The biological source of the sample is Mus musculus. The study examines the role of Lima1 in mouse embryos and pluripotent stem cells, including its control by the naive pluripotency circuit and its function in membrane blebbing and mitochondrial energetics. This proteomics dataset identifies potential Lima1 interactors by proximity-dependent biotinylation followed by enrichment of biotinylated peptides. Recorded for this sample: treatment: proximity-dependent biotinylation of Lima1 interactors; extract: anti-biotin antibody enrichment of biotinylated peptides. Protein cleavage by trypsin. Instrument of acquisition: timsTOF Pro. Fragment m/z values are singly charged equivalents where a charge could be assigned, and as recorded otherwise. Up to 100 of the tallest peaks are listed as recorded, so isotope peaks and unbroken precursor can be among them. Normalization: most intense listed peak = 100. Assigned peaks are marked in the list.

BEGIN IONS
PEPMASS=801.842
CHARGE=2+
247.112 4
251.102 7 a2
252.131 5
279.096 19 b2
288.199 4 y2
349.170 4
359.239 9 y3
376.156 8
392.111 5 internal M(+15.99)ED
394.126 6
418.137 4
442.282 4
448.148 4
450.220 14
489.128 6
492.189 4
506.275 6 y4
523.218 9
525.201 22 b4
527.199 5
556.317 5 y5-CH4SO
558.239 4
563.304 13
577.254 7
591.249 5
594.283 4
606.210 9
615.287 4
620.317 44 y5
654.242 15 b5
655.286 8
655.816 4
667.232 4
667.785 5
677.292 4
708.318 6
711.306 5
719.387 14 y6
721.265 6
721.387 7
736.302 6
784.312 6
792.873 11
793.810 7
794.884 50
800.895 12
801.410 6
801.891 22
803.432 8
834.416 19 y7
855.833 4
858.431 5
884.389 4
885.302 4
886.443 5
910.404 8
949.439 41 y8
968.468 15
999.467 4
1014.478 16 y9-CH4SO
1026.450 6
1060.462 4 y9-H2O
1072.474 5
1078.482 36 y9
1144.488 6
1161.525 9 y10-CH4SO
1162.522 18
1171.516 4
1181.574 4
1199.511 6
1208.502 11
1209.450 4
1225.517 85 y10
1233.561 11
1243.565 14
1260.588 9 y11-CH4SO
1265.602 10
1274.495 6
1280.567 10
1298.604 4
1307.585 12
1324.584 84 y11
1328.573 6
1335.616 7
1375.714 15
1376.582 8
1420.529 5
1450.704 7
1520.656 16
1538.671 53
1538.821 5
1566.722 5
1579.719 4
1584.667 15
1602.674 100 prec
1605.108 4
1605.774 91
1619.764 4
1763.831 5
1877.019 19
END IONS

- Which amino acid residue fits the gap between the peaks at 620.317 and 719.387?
  The difference is 99.070, which corresponds to valine (V), residue mass 99.068.

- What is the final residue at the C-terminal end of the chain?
  The residue is arginine (R).

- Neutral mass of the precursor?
  It is 1601.669 Da, since (m/z − 1.00728) × 2 gives that value.

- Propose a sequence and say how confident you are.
  DYVM(+15.99)EDDVNM(+15.99)AIR (near certain, 99%)

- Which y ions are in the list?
  y2, y3, y4, y5, y6, y7, y8, y9, y10 and y11.

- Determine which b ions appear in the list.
  b2, b4 and b5.